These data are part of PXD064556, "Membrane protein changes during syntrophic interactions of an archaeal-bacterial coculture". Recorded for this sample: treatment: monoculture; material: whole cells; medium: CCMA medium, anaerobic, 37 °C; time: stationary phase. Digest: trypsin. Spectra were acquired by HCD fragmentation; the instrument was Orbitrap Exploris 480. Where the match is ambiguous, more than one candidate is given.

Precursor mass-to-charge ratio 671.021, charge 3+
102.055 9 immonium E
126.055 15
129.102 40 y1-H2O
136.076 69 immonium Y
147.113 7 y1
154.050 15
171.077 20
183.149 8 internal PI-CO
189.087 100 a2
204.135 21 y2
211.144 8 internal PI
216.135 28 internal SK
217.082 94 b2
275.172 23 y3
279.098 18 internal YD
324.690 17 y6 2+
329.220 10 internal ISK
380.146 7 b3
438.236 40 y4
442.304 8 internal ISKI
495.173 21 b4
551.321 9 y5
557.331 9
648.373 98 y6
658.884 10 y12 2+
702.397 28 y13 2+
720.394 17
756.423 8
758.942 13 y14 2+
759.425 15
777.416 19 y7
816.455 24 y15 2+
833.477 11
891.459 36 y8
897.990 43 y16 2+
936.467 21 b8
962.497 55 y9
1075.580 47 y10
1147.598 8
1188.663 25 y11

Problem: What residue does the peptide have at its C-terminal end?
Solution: K = lysine.

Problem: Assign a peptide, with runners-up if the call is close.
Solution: SEYDISKILANEPIYAGK
P(correct): 0.99
Other possibilities: none

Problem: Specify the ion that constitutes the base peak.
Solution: The signal at m/z 189.087 is annotated a2: the first 2 residues (SE), charge 1+, minus CO.